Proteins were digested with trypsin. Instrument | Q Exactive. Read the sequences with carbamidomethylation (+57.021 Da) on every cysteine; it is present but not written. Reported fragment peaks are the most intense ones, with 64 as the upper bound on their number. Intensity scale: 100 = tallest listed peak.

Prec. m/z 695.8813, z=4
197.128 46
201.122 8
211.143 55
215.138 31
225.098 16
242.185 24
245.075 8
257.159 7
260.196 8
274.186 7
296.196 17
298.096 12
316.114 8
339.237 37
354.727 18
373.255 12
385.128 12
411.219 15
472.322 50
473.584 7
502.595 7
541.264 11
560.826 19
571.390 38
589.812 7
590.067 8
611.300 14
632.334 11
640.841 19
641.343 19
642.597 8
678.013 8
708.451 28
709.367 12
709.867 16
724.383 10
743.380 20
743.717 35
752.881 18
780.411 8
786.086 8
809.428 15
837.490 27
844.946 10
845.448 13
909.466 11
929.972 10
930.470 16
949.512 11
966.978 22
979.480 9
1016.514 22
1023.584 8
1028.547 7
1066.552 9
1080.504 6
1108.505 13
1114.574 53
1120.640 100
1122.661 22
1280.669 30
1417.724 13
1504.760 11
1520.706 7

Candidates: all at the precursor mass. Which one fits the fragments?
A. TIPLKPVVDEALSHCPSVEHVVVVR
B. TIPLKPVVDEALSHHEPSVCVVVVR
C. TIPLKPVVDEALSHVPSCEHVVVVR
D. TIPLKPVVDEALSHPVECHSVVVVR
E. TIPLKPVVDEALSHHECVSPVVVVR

The answer is A. Matched b and y ions per candidate: 26 for A, 20 for B, 23 for C, 20 for D and 20 for E.

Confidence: 0.99
Peak assignments:
mz,ion
197.128,b2-H2O
201.122,LS internal
211.143,IP internal
215.138,b2
225.098,SH internal
242.185,LK internal
245.075,DE internal
257.159,y2-NH3
274.186,y2
296.196,PVV internal
298.096,HC internal
316.114,DEA internal
339.237,PLK internal
354.727,y6++
373.255,y3
385.128,SHC internal
411.219,PVVD internal
472.322,y4
560.826,y10++
571.390,y5
611.300,PVVDEA internal
632.334,y11-NH3++
640.841,y11++
641.343,y11++ isotope
678.013,y18+++
708.451,y6
709.367,y12++
709.867,y12++ isotope
743.380,y20+++
743.717,y20+++ isotope
752.881,y13++
786.086,y21+++
809.428,y14++
837.490,y7
844.946,y15++
845.448,y15++ isotope
909.466,y16++
966.978,y17++
1016.514,y18++
1023.584,y9
1114.574,y20++
1120.640,y10
1280.669,y11
1417.724,y12
1504.760,y13